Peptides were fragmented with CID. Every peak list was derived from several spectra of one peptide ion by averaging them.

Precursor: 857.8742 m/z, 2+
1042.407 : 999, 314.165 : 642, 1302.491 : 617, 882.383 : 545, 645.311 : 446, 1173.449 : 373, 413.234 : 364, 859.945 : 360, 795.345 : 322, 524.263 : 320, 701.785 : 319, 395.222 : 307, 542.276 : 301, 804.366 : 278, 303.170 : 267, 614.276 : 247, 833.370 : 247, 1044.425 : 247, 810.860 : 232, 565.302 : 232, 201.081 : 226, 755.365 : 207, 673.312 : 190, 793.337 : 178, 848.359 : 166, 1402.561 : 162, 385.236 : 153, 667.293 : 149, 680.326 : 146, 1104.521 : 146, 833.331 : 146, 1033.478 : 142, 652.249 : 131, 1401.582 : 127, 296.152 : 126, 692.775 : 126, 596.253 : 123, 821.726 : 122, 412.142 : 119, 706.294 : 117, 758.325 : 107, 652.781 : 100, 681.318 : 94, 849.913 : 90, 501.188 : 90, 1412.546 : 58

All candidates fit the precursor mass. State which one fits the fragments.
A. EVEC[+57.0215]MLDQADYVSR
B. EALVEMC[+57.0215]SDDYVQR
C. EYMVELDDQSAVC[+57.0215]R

EALVEMC[+57.0215]SDDYVQR, option B. Match counts for b and y ions: 2 for A, 16 for B and 2 for C.

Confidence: very high
Peak labels: 303.170 is y2, 565.302 is y4, 680.326 is y5, 795.345 is y6, 882.383 is y7, 1042.407 is y8, 1173.449 is y9, 1302.491 is y10, 1401.582 is y11, 793.337 is y13^2, 201.081 is b2, 314.165 is b3, 413.234 is b4, 542.276 is b5, 673.312 is b6, 833.331 is b7, 1412.546 is b12, 692.775 is y11-17^2, 296.152 is b3-18, 395.222 is b4-18, 524.263 is b5-18, 385.236 is a4, 645.311 is a6, 681.318 is y5 13C